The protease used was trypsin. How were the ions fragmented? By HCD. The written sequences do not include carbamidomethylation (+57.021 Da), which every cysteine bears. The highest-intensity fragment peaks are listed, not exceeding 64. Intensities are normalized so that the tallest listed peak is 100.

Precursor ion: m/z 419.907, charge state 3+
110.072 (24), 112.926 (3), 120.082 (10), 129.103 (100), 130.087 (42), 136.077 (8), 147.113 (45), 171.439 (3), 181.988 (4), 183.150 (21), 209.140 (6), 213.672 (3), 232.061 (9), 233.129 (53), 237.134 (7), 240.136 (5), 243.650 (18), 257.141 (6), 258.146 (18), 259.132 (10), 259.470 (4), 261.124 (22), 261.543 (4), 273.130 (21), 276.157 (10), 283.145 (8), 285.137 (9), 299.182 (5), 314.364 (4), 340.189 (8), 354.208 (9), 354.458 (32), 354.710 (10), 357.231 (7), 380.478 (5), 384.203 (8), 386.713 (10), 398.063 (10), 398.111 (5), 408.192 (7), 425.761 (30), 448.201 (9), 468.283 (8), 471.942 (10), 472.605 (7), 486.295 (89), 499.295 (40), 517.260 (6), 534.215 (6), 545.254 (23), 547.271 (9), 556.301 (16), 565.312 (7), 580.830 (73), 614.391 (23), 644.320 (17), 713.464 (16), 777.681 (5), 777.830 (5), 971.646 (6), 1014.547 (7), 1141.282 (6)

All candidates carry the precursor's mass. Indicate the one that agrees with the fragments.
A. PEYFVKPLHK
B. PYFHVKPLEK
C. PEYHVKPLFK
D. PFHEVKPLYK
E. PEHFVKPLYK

B. Matching b and y ions: 3 for A, 17 for B, 3 for C, 3 for D and 3 for E.

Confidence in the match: 0.99
Marked peaks: imm(H) at 110.072; imm(F) at 120.082; y(1)-H2O at 129.103; y(1)-NH3 at 130.087; imm(Y) at 136.077; y(1) at 147.113; internal HV-CO at 209.140; a(2) at 233.129; internal HV at 237.134; y(4)++ at 243.650; internal FH-CO at 257.141; y(2)-H2O at 258.146; y(2)-NH3 at 259.132; b(2) at 261.124; b(4)++ at 273.130; y(2) at 276.157; internal FH at 285.137; y(5)-NH3++ at 299.182; internal PLE at 340.189; y(6)++ at 357.231; internal FHV at 384.203; b(6)++ at 386.713; b(3) at 408.192; y(7)++ at 425.761; internal YFH at 448.201; y(4)-H2O at 468.283; y(4) at 486.295; y(8)++ at 499.295; a(4) at 517.260; b(4) at 545.254; internal YFHV at 547.271; b(9)++ at 556.301; y(9)++ at 580.830; y(5) at 614.391; b(5) at 644.320; y(6) at 713.464